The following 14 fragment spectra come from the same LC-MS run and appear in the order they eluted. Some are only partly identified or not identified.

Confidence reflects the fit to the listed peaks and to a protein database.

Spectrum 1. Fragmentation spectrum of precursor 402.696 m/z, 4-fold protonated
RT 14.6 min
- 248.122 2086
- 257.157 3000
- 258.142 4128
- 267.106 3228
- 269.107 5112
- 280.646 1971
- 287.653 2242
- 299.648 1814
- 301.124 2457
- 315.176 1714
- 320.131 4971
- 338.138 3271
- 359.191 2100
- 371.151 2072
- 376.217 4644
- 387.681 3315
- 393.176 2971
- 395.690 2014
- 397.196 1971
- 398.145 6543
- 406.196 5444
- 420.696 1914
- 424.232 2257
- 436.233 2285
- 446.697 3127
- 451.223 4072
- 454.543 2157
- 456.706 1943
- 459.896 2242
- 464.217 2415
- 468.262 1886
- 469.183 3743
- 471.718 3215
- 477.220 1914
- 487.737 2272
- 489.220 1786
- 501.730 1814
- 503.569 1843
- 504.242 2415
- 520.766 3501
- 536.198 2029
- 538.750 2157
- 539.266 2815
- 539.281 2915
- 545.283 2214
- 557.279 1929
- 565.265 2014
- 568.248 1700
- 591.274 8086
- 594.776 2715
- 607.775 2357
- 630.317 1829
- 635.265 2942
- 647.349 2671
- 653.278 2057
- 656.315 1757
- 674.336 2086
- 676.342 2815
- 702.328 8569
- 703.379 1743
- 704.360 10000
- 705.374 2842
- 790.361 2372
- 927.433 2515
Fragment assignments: [(376.217, "y3 +TQK"), (539.281, "y4 +Y"), (676.342, "y5 +H"), (395.690, "y6++ +N"), (927.433, "y7 +H"), (464.217, "y7++"), (520.766, "y8++ +L"), (459.896, "y11+++ +HEA"), (503.569, "y12+++ +M"), (568.248, "b5"), (257.157, "y2-H2O"), (258.142, "y2-NH3"), (359.191, "y3-NH3"), (607.775, "b10-H2O++")]
Match: VMHEALHNHYTQK (prob. 0.99)
Molecular formula: C70H106N22O20S | Measured neutral mass: 1606.755 Da

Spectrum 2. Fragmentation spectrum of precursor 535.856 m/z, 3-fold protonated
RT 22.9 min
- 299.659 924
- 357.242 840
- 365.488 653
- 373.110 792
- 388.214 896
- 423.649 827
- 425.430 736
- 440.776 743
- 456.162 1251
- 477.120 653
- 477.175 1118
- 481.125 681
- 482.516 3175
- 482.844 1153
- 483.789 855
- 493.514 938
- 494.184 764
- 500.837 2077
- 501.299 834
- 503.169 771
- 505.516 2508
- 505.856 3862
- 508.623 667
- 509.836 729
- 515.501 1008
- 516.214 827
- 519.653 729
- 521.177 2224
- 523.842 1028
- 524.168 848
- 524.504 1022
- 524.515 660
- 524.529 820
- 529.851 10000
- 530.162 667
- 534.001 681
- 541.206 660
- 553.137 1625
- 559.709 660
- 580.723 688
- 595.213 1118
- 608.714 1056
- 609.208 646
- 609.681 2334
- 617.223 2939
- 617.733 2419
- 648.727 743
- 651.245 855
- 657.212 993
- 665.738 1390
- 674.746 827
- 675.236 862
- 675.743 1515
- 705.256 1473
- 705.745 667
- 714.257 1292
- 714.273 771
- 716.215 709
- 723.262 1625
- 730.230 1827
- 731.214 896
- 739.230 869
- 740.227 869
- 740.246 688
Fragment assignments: [(388.214, "y4"), (501.299, "y5 +L"), (617.223, "y11++"), (723.262, "y13++ +PD"), (373.110, "b3 +C[+57.0215]PD"), (608.714, "y11-NH3++"), (665.738, "y12-H2O++"), (714.257, "y13-H2O++"), (529.851, "precursor-H2O+++")]
Match: C[+57.0215]PDGSTC[+57.0215]C[+57.0215]ELPSGK + a calcium ion in place of two protons (+37.947 Da) (site open) (prob. 0.40)
Measured neutral mass: 1604.546 Da

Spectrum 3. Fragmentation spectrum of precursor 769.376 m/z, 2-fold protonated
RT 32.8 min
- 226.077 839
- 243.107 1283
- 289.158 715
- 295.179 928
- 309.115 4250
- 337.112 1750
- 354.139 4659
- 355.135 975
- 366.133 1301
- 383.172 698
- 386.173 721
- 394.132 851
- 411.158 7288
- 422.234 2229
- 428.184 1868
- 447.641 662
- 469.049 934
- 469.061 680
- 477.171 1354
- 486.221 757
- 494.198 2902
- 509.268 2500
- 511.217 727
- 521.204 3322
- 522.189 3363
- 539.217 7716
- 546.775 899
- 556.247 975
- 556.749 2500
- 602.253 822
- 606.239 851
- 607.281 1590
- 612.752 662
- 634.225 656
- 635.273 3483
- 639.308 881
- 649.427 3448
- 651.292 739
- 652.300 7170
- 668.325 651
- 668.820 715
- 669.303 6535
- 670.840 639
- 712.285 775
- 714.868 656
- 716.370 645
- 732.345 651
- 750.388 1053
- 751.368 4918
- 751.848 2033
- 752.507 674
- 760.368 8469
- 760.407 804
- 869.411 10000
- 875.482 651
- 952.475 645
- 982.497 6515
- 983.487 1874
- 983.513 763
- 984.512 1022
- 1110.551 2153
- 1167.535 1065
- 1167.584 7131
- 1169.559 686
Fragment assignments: [(422.234, "y4"), (509.268, "y5 +S"), (669.303, "y6 +C[+57.0215]"), (869.411, "y8 +VT"), (982.497, "y9 +L"), (1110.551, "y10 +Q"), (1167.584, "y11 +G"), (243.107, "b2 +[+57.0215]-QG"), (428.184, "b4 +QG"), (556.247, "b5 +Q"), (651.292, "y6-H2O"), (546.775, "y10-H2O++"), (639.308, "y12-H2O++"), (668.325, "y13-NH3++"), (226.077, "b2-NH3"), (354.139, "b3-NH3"), (411.158, "b4-NH3"), (539.217, "b5-NH3"), (652.300, "b6-NH3"), (750.388, "b7-H2O"), (751.368, "b7-NH3"), (760.368, "precursor-H2O++"), (668.820, "y13-NH3++ isotope")]
Match: [+57.0215]-QGQGQLVTC[+57.0215]SGAFK (prob. 0.45)
Measured neutral mass: 1536.737 Da

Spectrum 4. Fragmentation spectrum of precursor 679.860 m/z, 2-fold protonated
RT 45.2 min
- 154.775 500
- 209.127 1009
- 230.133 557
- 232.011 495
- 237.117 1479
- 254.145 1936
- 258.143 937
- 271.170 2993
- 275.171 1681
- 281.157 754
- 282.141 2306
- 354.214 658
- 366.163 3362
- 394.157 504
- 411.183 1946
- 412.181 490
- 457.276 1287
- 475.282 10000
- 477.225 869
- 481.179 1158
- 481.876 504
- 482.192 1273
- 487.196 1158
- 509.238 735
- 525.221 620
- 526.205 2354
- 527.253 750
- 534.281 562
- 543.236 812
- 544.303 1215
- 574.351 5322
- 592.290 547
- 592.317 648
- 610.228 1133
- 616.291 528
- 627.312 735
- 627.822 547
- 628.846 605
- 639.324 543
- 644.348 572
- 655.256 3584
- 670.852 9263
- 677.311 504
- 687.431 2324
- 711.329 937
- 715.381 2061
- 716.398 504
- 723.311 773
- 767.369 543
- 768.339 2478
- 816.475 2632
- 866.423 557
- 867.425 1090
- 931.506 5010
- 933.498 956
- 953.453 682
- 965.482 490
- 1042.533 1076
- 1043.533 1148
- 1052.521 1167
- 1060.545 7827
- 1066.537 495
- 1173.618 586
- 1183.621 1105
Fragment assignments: none
Match: not identified
Measured neutral mass: 1357.705 Da

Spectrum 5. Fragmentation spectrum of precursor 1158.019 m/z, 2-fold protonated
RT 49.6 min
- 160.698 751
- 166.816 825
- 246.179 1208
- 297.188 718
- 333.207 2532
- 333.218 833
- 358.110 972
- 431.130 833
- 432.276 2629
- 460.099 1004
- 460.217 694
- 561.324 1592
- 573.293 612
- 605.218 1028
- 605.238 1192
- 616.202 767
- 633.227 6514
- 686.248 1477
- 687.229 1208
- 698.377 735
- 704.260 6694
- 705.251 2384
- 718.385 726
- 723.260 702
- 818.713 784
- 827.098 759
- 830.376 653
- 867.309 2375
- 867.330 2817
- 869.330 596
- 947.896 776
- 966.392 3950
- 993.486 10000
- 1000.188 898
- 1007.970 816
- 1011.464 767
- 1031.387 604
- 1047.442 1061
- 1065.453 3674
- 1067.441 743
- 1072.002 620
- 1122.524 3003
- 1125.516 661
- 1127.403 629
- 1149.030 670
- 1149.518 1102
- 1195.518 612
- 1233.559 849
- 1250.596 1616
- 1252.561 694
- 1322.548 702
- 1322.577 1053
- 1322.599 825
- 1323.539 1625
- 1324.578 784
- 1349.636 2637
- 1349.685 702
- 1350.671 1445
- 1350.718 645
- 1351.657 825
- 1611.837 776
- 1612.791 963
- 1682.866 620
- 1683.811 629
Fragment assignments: [(246.179, "y2 +VK"), (333.218, "y3 +S"), (432.276, "y4 +V"), (561.324, "y5 +E"), (993.486, "y9"), (1122.524, "y10 +E"), (1250.596, "y11 +Q"), (1349.636, "y12 +V"), (1072.002, "y20++"), (633.227, "b6"), (704.260, "b7 +A"), (867.330, "b8 +Y"), (966.392, "b9 +V"), (1065.453, "b10 +V"), (1322.577, "b12 +QE"), (1233.559, "y11-NH3"), (686.248, "b7-H2O"), (1047.442, "b10-H2O"), (1149.030, "precursor-H2O++"), (1149.518, "precursor-NH3++")]
Match: [+57.0215]-DGSC[+57.0215]GVAYVVQEPGDYEVSVK (prob. 0.65)
Measured neutral mass: 2314.023 Da

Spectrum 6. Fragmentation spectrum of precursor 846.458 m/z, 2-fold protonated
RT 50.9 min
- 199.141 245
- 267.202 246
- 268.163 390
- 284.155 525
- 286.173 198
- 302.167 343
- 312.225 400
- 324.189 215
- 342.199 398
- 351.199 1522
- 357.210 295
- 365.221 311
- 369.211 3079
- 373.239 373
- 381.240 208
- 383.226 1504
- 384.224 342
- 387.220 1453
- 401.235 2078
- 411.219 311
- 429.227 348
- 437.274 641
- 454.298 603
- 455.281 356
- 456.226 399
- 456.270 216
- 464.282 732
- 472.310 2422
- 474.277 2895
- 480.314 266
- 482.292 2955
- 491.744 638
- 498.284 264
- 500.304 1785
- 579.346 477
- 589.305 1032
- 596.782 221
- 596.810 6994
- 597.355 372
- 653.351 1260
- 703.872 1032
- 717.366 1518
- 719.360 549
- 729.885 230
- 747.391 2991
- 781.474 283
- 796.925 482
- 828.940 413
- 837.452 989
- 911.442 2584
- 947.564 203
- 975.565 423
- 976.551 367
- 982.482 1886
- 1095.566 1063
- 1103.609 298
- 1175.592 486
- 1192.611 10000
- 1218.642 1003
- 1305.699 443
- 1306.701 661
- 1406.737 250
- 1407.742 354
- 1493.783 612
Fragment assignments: [(1192.611, "y11"), (596.810, "y11++"), (1305.699, "y12 +L"), (653.351, "y12++"), (1406.737, "y13 +T"), (703.872, "y13++"), (286.173, "b3 +AIT"), (387.220, "b4 +T"), (500.304, "b5 +L"), (1175.592, "y11-NH3"), (268.163, "b3-H2O"), (369.211, "b4-H2O"), (482.292, "b5-H2O"), (472.310, "a5"), (837.452, "precursor-H2O++"), (1306.701, "y12 isotope"), (1407.742, "y13 isotope")]
Match: AITTLLKTGSESSIDR (prob. 0.40)
Measured neutral mass: 1690.901 Da

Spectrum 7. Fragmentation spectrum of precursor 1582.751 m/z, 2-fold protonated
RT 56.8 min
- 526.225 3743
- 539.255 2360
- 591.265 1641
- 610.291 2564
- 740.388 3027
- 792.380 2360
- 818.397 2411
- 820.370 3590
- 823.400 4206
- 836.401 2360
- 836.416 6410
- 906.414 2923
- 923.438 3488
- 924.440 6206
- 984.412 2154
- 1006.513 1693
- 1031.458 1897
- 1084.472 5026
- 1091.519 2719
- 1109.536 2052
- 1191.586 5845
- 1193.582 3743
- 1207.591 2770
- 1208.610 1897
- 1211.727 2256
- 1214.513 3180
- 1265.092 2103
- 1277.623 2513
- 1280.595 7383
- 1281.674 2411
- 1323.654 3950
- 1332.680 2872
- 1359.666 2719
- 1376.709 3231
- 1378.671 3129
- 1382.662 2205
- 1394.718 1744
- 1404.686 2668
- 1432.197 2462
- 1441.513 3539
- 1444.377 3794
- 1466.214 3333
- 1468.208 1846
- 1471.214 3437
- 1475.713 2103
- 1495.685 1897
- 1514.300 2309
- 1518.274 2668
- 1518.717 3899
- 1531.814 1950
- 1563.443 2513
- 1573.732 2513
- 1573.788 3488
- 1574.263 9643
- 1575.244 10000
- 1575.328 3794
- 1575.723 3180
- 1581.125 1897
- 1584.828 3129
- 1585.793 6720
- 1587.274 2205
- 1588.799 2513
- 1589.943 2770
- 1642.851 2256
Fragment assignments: [(539.255, "y5"), (610.291, "y6 +A"), (823.400, "y8 +NV"), (1084.472, "y10 +TC[+57.0215]"), (1280.595, "y12 +PV"), (1495.685, "y14 +SQ"), (1265.092, "y25++"), (1518.717, "y30++"), (836.416, "b8"), (923.438, "b9 +S"), (1109.536, "b11 +SV"), (1208.610, "b12 +V"), (1394.718, "b14 +SV"), (1466.214, "b29++"), (818.397, "b8-H2O"), (906.414, "b9-NH3"), (1091.519, "b11-H2O"), (1191.586, "b12-NH3"), (1277.623, "b13-H2O"), (1376.709, "b14-H2O"), (1573.732, "precursor-H2O++"), (1574.263, "precursor-NH3++")]
Match: QSSGLYSLSSVVSVTSSSQPVTC[+57.0215]NVAHPATN (prob. 0.90)
Molecular formula: C132H214N38O50S | Measured neutral mass: 3163.487 Da

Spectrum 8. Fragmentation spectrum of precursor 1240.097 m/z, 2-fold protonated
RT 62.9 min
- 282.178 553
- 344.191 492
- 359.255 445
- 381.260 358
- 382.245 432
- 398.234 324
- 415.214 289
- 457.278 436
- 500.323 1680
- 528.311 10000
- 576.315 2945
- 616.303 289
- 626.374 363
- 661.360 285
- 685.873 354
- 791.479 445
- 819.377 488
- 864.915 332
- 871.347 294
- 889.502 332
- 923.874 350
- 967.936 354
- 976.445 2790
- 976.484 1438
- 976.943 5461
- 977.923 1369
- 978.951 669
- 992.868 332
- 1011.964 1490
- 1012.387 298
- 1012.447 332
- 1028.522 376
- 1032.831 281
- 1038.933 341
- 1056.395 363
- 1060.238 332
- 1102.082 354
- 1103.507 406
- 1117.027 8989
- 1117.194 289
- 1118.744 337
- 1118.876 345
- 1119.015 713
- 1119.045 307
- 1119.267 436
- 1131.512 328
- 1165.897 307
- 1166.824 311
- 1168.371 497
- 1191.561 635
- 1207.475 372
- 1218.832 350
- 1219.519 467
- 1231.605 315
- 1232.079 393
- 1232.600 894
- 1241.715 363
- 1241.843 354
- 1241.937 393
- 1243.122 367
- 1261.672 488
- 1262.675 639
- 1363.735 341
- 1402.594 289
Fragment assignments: [(576.315, "y5"), (889.502, "y8 +VTL"), (1261.672, "y12"), (976.445, "y18++"), (1011.964, "y19++ +A"), (1117.027, "y21++ +PL"), (344.191, "b3 +VFP"), (457.278, "b4 +L"), (528.311, "b5 +A"), (1402.594, "b13"), (967.936, "y18-NH3++"), (500.323, "a5"), (1231.605, "precursor-NH3++"), (282.178, "internal PLA"), (976.943, "y18++ isotope"), (1262.675, "y12 isotope")]
Match: VFPLAPC[+57.0215]C[+57.0215]GDTPSSTVTLGC[+57.0215]LVK (prob. 0.90)
Molecular formula: C107H175N27O34S3 | Measured neutral mass: 2478.179 Da

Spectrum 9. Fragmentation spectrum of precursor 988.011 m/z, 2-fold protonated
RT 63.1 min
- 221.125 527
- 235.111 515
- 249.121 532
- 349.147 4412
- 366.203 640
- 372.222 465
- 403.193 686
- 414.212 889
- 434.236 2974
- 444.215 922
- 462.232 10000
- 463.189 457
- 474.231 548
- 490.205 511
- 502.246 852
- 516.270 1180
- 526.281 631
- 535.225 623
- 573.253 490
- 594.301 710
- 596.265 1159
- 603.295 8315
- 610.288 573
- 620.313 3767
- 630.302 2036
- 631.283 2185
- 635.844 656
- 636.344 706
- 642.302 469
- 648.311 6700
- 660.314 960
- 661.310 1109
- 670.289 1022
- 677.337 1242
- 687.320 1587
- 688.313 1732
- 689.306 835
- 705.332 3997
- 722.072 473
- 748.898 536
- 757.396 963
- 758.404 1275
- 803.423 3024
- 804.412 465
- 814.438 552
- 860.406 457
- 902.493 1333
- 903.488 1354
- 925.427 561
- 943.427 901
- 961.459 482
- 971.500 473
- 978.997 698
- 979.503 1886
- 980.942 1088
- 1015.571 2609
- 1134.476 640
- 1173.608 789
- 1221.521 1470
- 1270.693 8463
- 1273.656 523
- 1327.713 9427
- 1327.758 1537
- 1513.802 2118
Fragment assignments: [(803.423, "y6"), (902.493, "y7 +V"), (1015.571, "y8 +L"), (444.215, "b4"), (1513.802, "y13-H2O"), (943.427, "b9-NH3"), (978.997, "precursor-H2O++"), (979.503, "precursor-NH3++"), (903.488, "y7 isotope")]
Match: [+57.0215]-SIGEKTEASLVWFTPPR (prob. 0.35)
Measured neutral mass: 1974.007 Da

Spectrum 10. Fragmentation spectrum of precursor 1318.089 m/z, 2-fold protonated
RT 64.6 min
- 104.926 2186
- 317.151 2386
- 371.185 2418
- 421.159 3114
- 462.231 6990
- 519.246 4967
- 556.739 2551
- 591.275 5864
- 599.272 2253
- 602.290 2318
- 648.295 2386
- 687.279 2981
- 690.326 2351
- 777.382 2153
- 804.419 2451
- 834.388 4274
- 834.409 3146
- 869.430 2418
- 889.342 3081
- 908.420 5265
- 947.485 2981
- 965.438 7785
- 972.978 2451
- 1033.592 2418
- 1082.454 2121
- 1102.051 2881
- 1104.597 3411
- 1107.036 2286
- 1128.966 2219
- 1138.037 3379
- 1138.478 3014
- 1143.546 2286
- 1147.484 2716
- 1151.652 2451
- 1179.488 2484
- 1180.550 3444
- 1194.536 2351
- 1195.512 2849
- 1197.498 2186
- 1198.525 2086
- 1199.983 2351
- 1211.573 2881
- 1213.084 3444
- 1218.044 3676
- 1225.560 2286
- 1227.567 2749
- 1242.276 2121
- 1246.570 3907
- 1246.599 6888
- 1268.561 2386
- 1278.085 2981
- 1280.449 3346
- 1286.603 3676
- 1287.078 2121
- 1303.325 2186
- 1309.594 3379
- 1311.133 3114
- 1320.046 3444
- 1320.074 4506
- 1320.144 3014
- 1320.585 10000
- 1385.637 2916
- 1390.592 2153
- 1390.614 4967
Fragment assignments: [(462.231, "y3 +WEK"), (834.409, "y6 +SVE[+57.0215]"), (947.485, "y7 +I"), (1246.599, "y10 +PSD"), (648.295, "b6"), (908.420, "b8 +M[+15.9949]I"), (1309.594, "precursor-NH3++")]
Match: SVSLTC[+57.0215]M[+15.9949]INGFYPSDISVE[+57.0215]WEK (prob. 0.15); or SVSLTC[+57.0215]M[+15.9949]INGFYPSDISVEWE[+57.0215]K (prob. 0.05)
Measured neutral mass: 2634.163 Da

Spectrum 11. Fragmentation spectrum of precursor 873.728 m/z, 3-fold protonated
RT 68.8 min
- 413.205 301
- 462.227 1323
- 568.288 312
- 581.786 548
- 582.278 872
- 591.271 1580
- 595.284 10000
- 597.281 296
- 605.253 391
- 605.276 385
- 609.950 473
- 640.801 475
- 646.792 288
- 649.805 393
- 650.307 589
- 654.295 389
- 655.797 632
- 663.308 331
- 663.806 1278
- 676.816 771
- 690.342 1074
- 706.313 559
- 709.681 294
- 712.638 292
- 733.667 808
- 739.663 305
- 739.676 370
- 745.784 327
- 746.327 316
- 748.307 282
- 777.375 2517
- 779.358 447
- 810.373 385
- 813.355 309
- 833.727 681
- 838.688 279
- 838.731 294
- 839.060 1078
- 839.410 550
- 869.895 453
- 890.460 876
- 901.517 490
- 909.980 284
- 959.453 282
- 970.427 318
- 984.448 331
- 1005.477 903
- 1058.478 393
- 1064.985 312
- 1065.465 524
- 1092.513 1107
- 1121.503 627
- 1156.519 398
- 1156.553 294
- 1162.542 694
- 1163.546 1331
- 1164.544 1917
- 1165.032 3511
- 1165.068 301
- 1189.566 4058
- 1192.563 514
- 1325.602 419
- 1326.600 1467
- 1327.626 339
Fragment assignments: [(462.227, "y3 +WEK"), (591.271, "y4 +E"), (690.342, "y5 +V"), (777.375, "y6 +S"), (890.460, "y7 +I"), (1005.477, "y8 +D"), (1092.513, "y9 +S"), (1189.566, "y10 +P"), (595.284, "y10++"), (676.816, "y11++ +Y")]
Match: [+57.0215]-SVSLTC[+57.0215]MINGFYPSDISVEWEK (prob. 0.35); or SVSLTC[+57.0215]M[+57.0215]INGFYPSDISVEWEK (prob. 0.05)
Measured neutral mass: 2618.162 Da

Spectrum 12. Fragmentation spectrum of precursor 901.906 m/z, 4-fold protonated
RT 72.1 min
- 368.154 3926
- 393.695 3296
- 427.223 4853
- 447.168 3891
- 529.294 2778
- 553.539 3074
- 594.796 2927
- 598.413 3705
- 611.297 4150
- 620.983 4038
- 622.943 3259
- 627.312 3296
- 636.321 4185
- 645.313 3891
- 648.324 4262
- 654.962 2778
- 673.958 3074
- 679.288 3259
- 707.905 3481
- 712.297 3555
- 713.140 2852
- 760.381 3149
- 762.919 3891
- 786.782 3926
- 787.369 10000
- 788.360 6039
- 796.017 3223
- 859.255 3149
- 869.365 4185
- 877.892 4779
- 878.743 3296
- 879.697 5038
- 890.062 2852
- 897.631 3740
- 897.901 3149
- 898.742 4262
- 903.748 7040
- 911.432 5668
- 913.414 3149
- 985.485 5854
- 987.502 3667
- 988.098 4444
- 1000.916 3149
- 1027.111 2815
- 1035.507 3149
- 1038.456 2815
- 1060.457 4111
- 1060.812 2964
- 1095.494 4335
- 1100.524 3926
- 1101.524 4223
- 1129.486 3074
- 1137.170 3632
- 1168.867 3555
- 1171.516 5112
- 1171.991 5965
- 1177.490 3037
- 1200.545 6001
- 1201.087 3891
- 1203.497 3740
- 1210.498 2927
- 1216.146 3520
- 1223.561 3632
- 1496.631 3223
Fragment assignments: none
Match: no reliable match
Measured neutral mass: 3603.595 Da

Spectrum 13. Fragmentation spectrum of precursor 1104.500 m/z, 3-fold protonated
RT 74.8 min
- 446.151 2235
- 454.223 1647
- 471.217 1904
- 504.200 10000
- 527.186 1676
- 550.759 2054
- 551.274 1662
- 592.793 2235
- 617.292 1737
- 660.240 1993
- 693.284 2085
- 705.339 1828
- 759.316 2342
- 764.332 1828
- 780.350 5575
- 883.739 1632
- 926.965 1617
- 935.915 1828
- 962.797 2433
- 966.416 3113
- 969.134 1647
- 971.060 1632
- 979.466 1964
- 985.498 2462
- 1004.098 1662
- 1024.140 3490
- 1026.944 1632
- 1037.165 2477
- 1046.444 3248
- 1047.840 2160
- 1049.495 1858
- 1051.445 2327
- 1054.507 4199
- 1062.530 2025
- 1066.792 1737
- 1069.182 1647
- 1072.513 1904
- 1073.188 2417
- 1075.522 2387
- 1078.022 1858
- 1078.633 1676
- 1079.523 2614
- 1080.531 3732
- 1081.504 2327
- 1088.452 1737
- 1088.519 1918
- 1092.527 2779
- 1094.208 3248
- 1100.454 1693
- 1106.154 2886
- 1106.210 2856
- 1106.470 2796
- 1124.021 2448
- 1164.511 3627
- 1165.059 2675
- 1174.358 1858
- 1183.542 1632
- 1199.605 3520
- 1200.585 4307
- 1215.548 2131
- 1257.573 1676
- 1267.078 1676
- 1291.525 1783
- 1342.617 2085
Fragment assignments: [(504.200, "y4"), (617.292, "y5 +I"), (780.350, "y6 +Y"), (966.416, "y7 +W"), (1342.617, "y10 +QFT"), (985.498, "b9"), (1199.605, "b11 +DV")]
Match: TPEVTC[+57.0215]VVVDVSQDDPEVQFTWYINNEQ (prob. 0.90)
Molecular formula: C145H215N35O52S | Measured neutral mass: 3310.478 Da

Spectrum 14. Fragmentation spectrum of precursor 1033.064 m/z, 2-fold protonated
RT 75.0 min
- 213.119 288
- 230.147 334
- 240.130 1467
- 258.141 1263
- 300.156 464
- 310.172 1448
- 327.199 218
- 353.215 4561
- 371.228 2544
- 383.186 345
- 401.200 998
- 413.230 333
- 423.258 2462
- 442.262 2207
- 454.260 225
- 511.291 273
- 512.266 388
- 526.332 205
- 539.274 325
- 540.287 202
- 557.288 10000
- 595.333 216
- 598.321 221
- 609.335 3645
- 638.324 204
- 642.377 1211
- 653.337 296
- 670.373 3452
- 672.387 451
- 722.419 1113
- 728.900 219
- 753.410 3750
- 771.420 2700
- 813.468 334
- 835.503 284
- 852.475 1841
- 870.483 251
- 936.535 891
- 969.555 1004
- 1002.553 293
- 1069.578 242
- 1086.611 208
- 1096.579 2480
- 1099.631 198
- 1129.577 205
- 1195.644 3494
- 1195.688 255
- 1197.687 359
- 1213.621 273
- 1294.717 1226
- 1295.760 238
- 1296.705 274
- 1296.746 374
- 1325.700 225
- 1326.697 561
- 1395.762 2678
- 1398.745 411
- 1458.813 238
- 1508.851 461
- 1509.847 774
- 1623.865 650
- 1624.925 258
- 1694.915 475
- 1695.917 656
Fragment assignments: [(310.172, "y2 +YK"), (423.258, "y3 +L"), (609.335, "y4 +W"), (722.419, "y5 +L"), (835.503, "y6 +L"), (936.535, "y7 +T"), (1096.579, "y8 +C[+57.0215]"), (1195.644, "y9 +V"), (598.321, "y9++"), (1294.717, "y10 +V"), (1395.762, "y11 +T"), (1508.851, "y12 +I"), (1623.865, "y13 +D"), (1694.915, "y14 +A"), (258.141, "b2 +[+57.0215]-VT"), (371.228, "b3 +L"), (442.262, "b4 +A"), (557.288, "b5 +D"), (670.373, "b6 +I"), (771.420, "b7 +T"), (870.483, "b8 +V"), (969.555, "b9 +V"), (1129.577, "b10 +C[+57.0215]"), (540.287, "y8-NH3++"), (240.130, "b2-H2O"), (353.215, "b3-H2O"), (539.274, "b5-H2O"), (753.410, "b7-H2O"), (852.475, "b8-H2O"), (1325.700, "b12-H2O"), (230.147, "a2"), (642.377, "a6"), (300.156, "internal LAD"), (401.200, "internal TLAD"), (526.332, "internal LLWL"), (1509.847, "y12 isotope"), (1695.917, "y14 isotope")]
Match: [+57.0215]-VTLADITVVC[+57.0215]TLLWLYK (prob. 0.75)
Measured neutral mass: 2064.113 Da

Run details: In terms of species, the sample is from Homo sapiens. The proteins underwent trypsin digestion.